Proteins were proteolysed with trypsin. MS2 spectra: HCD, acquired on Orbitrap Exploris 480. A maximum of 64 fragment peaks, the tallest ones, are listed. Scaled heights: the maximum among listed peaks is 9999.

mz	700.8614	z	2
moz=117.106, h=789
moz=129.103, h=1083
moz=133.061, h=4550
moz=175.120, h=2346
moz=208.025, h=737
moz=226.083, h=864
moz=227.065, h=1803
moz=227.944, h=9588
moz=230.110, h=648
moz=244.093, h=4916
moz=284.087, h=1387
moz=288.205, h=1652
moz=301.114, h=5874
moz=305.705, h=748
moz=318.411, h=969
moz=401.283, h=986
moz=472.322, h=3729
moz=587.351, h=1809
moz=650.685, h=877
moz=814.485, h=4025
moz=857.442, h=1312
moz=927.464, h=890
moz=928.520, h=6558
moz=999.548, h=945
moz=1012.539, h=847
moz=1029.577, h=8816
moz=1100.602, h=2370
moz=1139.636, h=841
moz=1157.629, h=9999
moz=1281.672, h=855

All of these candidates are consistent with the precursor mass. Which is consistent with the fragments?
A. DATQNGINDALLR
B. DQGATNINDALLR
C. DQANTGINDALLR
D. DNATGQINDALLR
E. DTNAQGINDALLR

DQGATNINDALLR, listed as B.

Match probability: 99%
Peak assignments:
175.12  y1
226.08  b2-18
227.07  b2-17
244.09  b2
284.09  b3-17
288.21  y2
301.11  b3
401.28  y3
472.32  y4
587.35  y5
814.49  y7
928.52  y8
1012.54  y9-17
1029.58  y9
1100.60  y10
1139.64  y11-18
1157.63  y11